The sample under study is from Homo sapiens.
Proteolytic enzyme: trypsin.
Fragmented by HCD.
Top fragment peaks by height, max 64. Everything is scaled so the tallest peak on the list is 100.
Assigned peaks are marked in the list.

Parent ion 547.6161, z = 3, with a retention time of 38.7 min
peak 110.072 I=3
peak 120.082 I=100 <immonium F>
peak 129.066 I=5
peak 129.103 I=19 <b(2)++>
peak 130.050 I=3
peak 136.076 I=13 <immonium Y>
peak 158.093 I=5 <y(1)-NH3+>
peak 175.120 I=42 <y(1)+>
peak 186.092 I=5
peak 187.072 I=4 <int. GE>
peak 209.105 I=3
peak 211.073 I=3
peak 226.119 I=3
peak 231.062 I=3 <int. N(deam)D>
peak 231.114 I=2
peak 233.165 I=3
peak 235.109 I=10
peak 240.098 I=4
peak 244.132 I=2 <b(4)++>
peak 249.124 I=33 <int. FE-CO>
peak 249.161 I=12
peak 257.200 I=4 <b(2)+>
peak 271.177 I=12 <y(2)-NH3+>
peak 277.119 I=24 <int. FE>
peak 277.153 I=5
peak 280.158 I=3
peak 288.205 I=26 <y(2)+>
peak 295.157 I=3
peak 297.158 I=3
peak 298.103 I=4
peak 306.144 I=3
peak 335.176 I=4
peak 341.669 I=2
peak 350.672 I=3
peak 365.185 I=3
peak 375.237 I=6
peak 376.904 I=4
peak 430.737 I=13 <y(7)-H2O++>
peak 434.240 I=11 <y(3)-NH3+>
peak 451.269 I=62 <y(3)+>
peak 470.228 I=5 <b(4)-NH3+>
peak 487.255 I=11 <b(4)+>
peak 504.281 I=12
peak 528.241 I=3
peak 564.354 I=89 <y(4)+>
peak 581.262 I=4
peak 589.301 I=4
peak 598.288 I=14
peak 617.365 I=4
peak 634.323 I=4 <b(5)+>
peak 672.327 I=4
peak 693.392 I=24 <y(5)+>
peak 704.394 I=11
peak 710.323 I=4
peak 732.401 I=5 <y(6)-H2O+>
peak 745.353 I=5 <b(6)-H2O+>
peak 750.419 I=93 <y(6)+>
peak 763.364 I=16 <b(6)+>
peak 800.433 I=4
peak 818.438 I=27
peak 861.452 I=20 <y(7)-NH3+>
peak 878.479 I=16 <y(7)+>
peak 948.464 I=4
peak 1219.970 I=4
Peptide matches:
1. KKN(deam)DFEQGELYLR | 99%
Measured neutral mass: 1639.826 Da